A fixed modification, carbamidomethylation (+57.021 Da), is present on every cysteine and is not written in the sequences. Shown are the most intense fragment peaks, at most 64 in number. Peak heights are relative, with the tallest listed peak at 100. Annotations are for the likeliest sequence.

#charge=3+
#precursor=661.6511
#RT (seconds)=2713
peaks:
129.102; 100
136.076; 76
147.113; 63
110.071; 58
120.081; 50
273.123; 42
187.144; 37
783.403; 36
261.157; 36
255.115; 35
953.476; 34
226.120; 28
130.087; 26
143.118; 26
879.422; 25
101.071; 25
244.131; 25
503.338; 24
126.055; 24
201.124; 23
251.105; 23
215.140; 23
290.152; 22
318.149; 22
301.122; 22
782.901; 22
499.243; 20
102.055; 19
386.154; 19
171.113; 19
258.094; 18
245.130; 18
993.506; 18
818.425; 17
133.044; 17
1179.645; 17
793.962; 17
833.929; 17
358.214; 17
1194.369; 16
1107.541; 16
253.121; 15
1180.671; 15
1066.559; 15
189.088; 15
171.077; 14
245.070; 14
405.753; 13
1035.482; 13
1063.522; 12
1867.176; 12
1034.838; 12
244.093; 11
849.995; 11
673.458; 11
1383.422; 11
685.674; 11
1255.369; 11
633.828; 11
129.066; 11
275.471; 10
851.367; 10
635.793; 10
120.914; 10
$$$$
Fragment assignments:
y1 +K	147.113
y2 +N	261.157
y3 +P	358.214
y14++	782.901
b1 +[+42.0106]-Q	171.077
b2 +F	318.149
y1-H2O	129.102
y1-NH3	130.087
y2-NH3	244.131
b2-NH3	301.122
a2	290.152
ANS internal	273.123
PCQ internal	386.154
imm Q	101.071
imm H	110.071
imm F	120.081
imm C(cam)	133.044
y14++ isotope	783.403
Top hit: [+42.0106]-QFTPCQLLADHANSPNK
P(correct): 90%
Elemental formula: C85H131N25O28S
Theoretical neutral mass: 1981.9316 Da
Mass error: -0.1 ppm
Matched intensity: 42%
Bond coverage: 6 of 16
Organism: Homo sapiens

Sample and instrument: Material from Homo sapiens was analysed. Enzyme: trypsin. Precursor fragmentation: HCD.